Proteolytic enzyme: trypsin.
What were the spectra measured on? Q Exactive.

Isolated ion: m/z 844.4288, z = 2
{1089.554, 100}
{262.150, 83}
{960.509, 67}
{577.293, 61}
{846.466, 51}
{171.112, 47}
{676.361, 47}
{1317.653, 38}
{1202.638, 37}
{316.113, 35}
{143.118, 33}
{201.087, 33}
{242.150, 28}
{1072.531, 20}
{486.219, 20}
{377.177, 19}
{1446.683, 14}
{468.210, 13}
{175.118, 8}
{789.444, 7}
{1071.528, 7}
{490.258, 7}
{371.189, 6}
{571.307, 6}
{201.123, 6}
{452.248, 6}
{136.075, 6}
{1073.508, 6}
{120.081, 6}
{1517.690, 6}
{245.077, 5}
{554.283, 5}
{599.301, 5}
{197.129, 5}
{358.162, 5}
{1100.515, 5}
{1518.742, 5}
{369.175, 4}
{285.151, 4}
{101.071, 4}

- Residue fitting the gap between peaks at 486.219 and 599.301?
  Peak-to-peak difference 113.082; matches leucine or isoleucine (L/I), residue mass 113.084.

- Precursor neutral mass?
  Take the m/z, subtract 1.00728, multiply what remains by 2, and you get 1686.843 Da.

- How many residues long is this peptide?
  16 residues in total.

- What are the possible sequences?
  GLAEDIENGLVSLDSR
Chance of being right: 99%

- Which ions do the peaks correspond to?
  {"1089.554": "y10", "262.150": "y2", "960.509": "y9", "577.293": "y5", "846.466": "y8", "171.112": "b2", "676.361": "y6", "1317.653": "y12", "1202.638": "y11", "316.113": "int(AED)", "143.118": "a2", "201.087": "int(AE)", "242.150": "b3", "1072.531": "y10-NH3", "486.219": "b5", "377.177": "y3", "468.210": "b5-H2O", "175.118": "y1", "789.444": "y7", "490.258": "y4", "371.189": "b4", "571.307": "a6", "201.123": "int(SL)", "245.077": "int(ED)", "599.301": "b6", "358.162": "int(EDI)"}

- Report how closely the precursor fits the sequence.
  +0.4 ppm, based on a calculated m/z of 844.4285.